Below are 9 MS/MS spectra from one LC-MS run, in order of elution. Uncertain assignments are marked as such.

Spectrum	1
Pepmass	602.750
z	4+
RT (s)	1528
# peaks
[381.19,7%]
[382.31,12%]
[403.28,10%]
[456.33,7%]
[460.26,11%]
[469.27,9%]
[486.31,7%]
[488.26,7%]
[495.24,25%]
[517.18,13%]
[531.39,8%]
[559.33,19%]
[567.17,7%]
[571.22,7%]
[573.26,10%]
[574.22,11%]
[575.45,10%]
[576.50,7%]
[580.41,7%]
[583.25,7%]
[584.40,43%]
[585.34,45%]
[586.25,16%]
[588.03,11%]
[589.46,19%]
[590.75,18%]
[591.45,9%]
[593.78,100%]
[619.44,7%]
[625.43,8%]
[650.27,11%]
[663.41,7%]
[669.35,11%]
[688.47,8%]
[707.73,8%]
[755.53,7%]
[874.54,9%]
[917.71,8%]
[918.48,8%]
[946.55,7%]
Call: not identified

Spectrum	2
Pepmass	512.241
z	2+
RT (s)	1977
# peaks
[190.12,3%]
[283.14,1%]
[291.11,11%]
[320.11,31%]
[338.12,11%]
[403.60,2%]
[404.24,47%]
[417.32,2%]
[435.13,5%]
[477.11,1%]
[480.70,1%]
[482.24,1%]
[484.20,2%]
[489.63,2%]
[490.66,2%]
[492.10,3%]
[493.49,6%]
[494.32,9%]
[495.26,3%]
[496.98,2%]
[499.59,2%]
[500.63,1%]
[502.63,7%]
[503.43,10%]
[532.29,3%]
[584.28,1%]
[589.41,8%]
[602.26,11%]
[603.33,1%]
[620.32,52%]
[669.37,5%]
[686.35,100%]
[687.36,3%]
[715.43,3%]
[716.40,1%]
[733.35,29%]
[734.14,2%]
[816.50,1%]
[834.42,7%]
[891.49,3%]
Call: no confident match

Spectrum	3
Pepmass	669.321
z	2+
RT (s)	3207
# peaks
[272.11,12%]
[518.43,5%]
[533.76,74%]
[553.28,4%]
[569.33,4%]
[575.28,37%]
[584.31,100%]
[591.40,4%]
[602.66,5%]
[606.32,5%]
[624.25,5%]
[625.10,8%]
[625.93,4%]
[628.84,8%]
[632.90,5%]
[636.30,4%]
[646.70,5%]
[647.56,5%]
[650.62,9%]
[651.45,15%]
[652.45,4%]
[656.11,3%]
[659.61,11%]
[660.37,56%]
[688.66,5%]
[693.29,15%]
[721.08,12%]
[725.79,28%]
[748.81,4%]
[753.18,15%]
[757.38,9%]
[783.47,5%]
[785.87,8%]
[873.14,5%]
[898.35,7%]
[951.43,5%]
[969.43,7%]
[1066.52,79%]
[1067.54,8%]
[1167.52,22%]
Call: no reliable match

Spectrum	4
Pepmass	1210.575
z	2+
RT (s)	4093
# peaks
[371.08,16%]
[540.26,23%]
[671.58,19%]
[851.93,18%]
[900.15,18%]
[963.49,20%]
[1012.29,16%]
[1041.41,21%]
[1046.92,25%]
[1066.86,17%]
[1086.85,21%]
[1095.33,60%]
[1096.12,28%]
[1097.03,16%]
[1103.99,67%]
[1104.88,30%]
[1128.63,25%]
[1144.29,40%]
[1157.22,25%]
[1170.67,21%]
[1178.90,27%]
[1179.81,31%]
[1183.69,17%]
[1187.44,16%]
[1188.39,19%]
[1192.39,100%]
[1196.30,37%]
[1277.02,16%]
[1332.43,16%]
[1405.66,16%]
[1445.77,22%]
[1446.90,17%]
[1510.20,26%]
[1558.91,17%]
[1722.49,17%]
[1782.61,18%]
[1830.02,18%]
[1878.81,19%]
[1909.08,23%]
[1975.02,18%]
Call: QVAVDEGYLTEAEADEVLDPEK
Probability: 85%
Matched intensity: 14% | Backbone bonds with an ion: 5 of 21 | Protein: Fumarate hydratase class II (fumC, A0A8T5CSQ5) | Position in protein: 438-459
Labelled peaks: 1012.29: y18++, 1144.29: y10+, 1187.44: b11-H2O+, 1405.66: b13+, 1445.77: y13+, 1446.90: y13+ isotope, 1558.91: y14+

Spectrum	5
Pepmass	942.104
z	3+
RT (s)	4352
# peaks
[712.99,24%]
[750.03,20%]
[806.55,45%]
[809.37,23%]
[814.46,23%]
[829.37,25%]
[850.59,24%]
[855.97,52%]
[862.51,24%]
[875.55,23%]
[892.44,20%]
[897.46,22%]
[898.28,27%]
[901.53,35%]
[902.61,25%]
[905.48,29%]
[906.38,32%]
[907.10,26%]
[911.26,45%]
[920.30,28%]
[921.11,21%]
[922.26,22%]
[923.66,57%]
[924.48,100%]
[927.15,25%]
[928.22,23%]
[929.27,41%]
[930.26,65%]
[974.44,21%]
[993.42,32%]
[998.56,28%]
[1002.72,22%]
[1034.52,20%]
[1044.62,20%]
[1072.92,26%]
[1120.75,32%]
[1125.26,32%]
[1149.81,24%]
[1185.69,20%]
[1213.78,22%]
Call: no peptide assigned

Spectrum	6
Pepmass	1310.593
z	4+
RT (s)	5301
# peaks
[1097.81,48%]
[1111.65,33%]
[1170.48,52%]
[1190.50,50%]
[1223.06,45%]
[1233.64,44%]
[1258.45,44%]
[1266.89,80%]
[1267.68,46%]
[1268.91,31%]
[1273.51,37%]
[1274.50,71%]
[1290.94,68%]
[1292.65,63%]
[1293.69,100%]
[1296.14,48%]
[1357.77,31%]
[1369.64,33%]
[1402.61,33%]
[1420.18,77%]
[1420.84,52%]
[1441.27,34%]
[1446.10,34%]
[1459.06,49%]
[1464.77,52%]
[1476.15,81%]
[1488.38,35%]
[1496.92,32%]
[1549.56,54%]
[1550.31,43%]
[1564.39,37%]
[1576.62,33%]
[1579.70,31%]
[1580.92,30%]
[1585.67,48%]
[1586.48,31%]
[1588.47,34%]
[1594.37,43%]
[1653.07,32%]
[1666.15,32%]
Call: unassigned

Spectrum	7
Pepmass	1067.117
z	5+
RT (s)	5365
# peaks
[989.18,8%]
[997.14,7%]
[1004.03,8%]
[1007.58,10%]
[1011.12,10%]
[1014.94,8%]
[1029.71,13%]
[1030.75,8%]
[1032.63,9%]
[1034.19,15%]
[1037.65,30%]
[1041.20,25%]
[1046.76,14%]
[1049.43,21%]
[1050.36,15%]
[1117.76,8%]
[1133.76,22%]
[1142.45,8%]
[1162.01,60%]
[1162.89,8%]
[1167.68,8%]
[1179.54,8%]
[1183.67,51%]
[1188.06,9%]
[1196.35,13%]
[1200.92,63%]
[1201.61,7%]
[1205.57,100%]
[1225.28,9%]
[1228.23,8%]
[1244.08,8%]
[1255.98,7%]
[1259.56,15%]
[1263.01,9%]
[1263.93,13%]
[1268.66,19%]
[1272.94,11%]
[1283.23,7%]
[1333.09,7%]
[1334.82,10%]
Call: no confident match

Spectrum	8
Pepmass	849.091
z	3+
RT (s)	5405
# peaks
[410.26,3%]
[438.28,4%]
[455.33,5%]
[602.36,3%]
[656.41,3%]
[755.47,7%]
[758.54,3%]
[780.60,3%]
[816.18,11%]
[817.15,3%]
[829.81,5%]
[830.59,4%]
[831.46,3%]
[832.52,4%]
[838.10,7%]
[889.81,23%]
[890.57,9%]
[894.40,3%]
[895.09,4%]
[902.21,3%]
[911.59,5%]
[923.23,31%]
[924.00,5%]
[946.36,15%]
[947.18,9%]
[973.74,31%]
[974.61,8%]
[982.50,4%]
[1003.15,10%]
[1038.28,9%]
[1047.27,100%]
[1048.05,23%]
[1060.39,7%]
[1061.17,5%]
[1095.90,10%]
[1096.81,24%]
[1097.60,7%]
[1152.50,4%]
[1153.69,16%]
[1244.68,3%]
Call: ELIADLLFDADEGLAGHVSEQFR
Probability: 90%
Matched intensity: 13% | Backbone bonds with an ion: 4 of 22
Labelled peaks: 816.18: y15++, 889.81: y16++, 946.36: y17++, 1095.90: y20++

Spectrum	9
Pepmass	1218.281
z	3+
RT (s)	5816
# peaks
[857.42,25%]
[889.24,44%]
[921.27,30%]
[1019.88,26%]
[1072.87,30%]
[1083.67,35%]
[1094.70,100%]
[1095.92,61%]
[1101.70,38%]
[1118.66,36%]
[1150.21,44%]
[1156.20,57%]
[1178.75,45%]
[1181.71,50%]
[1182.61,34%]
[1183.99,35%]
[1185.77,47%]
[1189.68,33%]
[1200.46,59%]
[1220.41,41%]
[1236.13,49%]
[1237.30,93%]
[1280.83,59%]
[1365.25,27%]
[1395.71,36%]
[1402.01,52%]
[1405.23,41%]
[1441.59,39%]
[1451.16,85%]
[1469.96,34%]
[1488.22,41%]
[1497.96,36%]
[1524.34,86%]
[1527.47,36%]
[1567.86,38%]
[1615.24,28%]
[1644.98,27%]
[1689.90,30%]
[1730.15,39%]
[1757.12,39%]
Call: unknown

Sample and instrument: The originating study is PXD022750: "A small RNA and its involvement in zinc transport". Material from Haloferax volcanii was analysed. Conditions of this sample: strain: H66; genotype: wild type; material: cells; extract: cytosolic fraction; medium: Hv-Ca medium with uracil; time: exponential phase (OD650 0.6-0.74). The digest was prepared with trypsin. The spectra come from LTQ Orbitrap Velos, and fragmentation was by CID. Fragment tolerance: 0.5 m/z.